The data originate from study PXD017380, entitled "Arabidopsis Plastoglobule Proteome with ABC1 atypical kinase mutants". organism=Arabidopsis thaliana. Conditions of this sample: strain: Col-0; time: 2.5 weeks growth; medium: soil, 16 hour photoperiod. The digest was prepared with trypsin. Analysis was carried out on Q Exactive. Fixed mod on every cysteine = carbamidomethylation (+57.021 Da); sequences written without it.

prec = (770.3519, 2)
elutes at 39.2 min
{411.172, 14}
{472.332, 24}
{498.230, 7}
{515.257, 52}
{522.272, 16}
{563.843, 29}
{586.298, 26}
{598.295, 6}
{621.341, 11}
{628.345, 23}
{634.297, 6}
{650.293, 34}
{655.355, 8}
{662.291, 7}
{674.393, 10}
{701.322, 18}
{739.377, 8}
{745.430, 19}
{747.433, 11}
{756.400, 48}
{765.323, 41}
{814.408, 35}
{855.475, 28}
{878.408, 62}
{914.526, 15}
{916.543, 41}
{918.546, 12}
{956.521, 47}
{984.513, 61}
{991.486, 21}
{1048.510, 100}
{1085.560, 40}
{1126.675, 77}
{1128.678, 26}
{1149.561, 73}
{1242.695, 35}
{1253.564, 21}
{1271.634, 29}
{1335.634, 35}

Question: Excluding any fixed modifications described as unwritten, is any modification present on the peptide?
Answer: Yes. To be listed: oxidation on M2 and oxidation on M10.

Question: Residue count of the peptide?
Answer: It has 14 residues.

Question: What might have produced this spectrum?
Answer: GM[+15.9949]WTGLLDGM[+15.9949]DGRV [secure]

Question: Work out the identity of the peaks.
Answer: 586.298 y6-CH4SO, 598.295 b6-CH4SO, 650.293 y6, 662.291 b6, 701.322 y7-CH4SO, 765.323 y7, 814.408 y8-CH4SO, 878.408 y8, 984.513 y10-CH4SO, 991.486 y9, 1048.510 y10, 1085.560 y11-CH4SO, 1149.561 y11, 1271.634 y12-CH4SO, 1335.634 y12

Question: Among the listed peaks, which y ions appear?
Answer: y6, y7, y8, y9, y10, y11 and y12.

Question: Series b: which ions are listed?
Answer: b6.

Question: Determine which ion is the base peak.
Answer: The peak at m/z 1048.510 is the ion y10, which here means the last 10 residues (GLLDGMDGRV), charge 1+.

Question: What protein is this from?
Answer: (thale cress) hypothetical protein (AT9943_LOCUS16979, A0A7G2F1J5), residues 496 to 509; it is shared, with other genes numbering 3.